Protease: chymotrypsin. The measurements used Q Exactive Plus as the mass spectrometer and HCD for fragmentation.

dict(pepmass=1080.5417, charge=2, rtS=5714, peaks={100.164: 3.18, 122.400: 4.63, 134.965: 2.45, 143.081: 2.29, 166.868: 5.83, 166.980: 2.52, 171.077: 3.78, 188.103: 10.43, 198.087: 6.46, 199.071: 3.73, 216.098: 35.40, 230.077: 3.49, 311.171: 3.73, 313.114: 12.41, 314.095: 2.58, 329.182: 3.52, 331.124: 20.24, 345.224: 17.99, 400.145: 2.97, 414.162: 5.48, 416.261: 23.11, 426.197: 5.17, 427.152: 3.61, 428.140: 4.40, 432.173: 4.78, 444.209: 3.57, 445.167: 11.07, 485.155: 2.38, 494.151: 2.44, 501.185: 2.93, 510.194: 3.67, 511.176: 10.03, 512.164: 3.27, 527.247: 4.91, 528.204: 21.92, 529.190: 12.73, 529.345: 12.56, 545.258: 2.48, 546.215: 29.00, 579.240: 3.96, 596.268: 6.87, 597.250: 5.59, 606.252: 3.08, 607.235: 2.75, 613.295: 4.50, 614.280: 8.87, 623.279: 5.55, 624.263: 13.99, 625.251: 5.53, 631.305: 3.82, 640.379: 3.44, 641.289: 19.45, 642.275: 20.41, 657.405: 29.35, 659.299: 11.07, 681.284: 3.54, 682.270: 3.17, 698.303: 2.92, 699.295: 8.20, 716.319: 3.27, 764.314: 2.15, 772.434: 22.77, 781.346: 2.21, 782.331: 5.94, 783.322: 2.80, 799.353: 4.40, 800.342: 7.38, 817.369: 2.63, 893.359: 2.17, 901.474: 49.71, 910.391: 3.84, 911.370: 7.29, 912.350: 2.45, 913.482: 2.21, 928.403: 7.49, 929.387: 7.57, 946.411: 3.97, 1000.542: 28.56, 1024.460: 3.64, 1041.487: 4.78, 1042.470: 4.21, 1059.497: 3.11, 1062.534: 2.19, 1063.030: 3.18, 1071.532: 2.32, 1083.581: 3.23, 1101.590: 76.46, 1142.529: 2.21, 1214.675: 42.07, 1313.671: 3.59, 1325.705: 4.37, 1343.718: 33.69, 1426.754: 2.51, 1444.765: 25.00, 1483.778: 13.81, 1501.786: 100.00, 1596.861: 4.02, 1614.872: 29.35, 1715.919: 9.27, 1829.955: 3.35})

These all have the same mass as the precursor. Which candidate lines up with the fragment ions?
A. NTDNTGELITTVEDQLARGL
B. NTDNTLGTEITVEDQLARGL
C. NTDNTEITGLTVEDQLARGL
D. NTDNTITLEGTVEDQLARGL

Pick B, NTDNTLGTEITVEDQLARGL.

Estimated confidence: confident
Labelled peaks:
- 345.224: y3 +RGL
- 416.261: y4 +A
- 529.345: y5 +L
- 657.405: y6 +Q
- 772.434: y7 +D
- 901.474: y8 +E
- 1000.542: y9 +V
- 1101.590: y10 +T
- 1214.675: y11 +I
- 1343.718: y12 +E
- 1444.765: y13 +T
- 1501.786: y14 +G
- 1614.872: y15 +L
- 1715.919: y16 +T
- 1829.955: y17 +N
- 216.098: b2 +NT
- 331.124: b3 +D
- 445.167: b4 +N
- 546.215: b5 +T
- 659.299: b6 +L
- 716.319: b7 +G
- 817.369: b8 +T
- 946.411: b9 +E
- 1059.497: b10 +I
- 640.379: y6-NH3
- 1083.581: y10-H2O
- 1325.705: y12-H2O
- 1426.754: y13-H2O
- 1483.778: y14-H2O
- 1596.861: y15-H2O
- 198.087: b2-H2O
- 199.071: b2-NH3
- 313.114: b3-H2O
- 314.095: b3-NH3
- 428.140: b4-NH3
- 528.204: b5-H2O
- 529.190: b5-NH3
- 641.289: b6-H2O
- 642.275: b6-NH3
- 699.295: b7-NH3
- 799.353: b8-H2O
- 800.342: b8-NH3
- 928.403: b9-H2O
- 929.387: b9-NH3
- 1041.487: b10-H2O
- 1042.470: b10-NH3
- 1142.529: b11-H2O
- 188.103: a2
- 631.305: a6
- 1071.532: parent-H2O++
- 230.077: internal DN
- 311.171: internal NTL-H2O
- 329.182: internal NTL
- 432.173: internal TDNT
- 444.209: internal DNTL